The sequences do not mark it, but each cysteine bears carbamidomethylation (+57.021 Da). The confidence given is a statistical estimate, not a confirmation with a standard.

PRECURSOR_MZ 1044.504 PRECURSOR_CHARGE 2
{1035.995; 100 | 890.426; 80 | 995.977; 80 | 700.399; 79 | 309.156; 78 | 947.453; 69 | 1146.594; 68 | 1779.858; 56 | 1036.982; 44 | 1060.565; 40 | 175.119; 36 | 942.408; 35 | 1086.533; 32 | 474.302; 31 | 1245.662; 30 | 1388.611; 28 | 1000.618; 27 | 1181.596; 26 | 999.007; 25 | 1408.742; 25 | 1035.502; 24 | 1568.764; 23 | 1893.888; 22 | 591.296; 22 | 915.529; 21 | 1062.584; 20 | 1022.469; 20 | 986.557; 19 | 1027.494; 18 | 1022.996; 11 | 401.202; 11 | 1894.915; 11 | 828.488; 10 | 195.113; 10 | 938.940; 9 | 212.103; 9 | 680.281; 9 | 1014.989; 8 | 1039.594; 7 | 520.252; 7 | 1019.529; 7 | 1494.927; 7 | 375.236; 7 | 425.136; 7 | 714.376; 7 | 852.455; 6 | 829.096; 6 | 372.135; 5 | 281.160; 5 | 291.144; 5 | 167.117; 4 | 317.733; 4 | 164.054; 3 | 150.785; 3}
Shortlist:
1. PPNPNCYVCASKPEVTVR: 99%
Molecular formula: C89H142N26O28S2 | Calculated monoisotopic mass: 2086.9928 Da | Backbone bonds with an ion: 14 of 17 | Protein: SUMO-activating enzyme subunit 2 (UBA2, Q9UBT2) | Precursor neutral mass: 2086.993 Da | Order taken from the database: P4-N5, P13-E14, T16-V17
Annotated peaks:
{1035.995; 100 prec-NH3++ | 890.426; 80 y15++ | 995.977; 80 y17++ | 700.399; 79 y6 | 309.156; 78 b3 | 947.453; 69 y16++ | 1146.594; 68 y10 | 1779.858; 56 y15 | 1036.982; 44 none | 1060.565; 40 none | 175.119; 36 y1 | 942.408; 35 b8 | 1086.533; 32 none | 474.302; 31 y4 | 1245.662; 30 y11 | 1388.611; 28 b12 | 1000.618; 27 none | 1181.596; 26 none | 999.007; 25 none | 1408.742; 25 none | 1035.502; 24 prec-H2O++ | 1568.764; 23 y13 | 1893.888; 22 y16 | 591.296; 22 none | 915.529; 21 y8 | 1062.584; 20 none | 1022.469; 20 none | 986.557; 19 y9 | 1027.494; 18 none | 1022.996; 11 none | 401.202; 11 none | 1894.915; 11 none | 828.488; 10 y7 | 195.113; 10 b2 | 938.940; 9 y16-NH3++ | 212.103; 9 int PN | 680.281; 9 b6 | 1014.989; 8 none | 1039.594; 7 none | 520.252; 7 b5 | 1019.529; 7 none | 1494.927; 7 none | 375.236; 7 y3 | 425.136; 7 none | 714.376; 7 none | 852.455; 6 none | 829.096; 6 none | 372.135; 5 int PNC | 281.160; 5 a3 | 291.144; 5 b3-H2O | 167.117; 4 a2 | 317.733; 4 none | 164.054; 3 none | 150.785; 3 none}

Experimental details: The sample was taken from Homo sapiens. The sample: run type: fraction series; strain: MHCC97H; material: cells; health: hepatocellular carcinoma; method: Q Exactive, data-dependent LC-MS/MS; fraction: fraction 13. Fragmentation mode: HCD.